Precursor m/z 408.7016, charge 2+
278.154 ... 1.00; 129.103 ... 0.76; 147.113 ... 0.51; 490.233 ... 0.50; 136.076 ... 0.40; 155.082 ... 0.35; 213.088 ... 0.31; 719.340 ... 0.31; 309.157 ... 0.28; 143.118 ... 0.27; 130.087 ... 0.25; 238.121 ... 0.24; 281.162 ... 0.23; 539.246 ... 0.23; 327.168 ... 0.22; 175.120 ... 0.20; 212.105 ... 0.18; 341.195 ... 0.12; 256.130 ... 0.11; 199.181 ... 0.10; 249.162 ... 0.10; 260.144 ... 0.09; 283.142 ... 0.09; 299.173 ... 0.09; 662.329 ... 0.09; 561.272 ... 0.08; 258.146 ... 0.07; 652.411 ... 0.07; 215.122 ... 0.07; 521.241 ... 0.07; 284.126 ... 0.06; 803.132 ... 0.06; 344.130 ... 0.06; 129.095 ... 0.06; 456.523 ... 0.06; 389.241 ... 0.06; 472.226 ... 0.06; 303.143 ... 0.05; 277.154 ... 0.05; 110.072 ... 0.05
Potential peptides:
1. PGTAPDMK: secure
Calculated mass: 815.3847 Da
Precursor error: +4.8 ppm
Share of listed intensity explained: 70%
Protein: 5'-nucleotidase domain-containing protein 3 (NT5DC3, Q86UY8)
Species: Homo sapiens
Assigned peaks:
  147.113 y1
  278.154 y2
  490.233 y4
  561.272 y5
  719.340 y7
  155.082 b2
  256.130 b3
  327.168 b4
  539.246 b6
  129.103 y1-H2O
  130.087 y1-NH3
  260.144 y2-H2O
  472.226 y4-H2O
  238.121 b3-H2O
  309.157 b4-H2O
  521.241 b6-H2O
  299.173 a4
  213.088 internal PD
  284.126 internal APD
  344.130 internal PDM

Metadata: The sample was obtained from Homo sapiens. Fragmentation | HCD.